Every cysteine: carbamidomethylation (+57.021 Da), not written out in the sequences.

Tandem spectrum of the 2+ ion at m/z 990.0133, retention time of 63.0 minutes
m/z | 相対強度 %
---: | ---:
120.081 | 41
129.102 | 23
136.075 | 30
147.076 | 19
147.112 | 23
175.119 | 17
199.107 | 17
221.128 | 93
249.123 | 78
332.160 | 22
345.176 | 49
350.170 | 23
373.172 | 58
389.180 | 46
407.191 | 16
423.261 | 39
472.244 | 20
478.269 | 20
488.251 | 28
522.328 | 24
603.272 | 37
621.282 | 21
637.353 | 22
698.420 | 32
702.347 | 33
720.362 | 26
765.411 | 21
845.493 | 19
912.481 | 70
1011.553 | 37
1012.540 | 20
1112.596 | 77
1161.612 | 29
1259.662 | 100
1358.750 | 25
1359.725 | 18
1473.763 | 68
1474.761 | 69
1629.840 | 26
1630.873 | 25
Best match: TFTGVDVFTVFQDVYLK, probability 99%
Modifications: none | Theoretical neutral mass: 1978.0088 Da | Precursor mass error: +1.6 ppm | Share of listed intensity explained: 79% | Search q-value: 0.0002 | Precursor neutral mass: 1978.012 Da | Residues whose order the peaks leave open: T1-F2, Y15-L16
Identified fragments:
147.112	y1 +K
423.261	y3 +YL
522.328	y4 +V
637.353	y5 +D
765.411	y6 +Q
912.481	y7 +F
1011.553	y8 +V
1112.596	y9 +T
1259.662	y10 +F
1473.763	y12 +DV
1629.840	y14 +GV
249.123	b2 +TF
350.170	b3 +T
407.191	b4 +G
621.282	b6 +VD
720.362	b7 +V
129.102	y1-H2O
332.160	b3-H2O
389.180	b4-H2O
488.251	b5-H2O
603.272	b6-H2O
702.347	b7-H2O
221.128	a2
373.172	int. TGVD
120.081	imm F
136.075	imm Y
1474.761	y12 isotope

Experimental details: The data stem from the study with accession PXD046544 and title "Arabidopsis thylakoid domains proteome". The sample under study is from Arabidopsis thaliana. Experimental condition: strain: Col-0; genotype: wild type; material: thylakoid stroma lamellae fraction. The peptides come from proteins digested with trypsin. Measured on Q Exactive (HCD).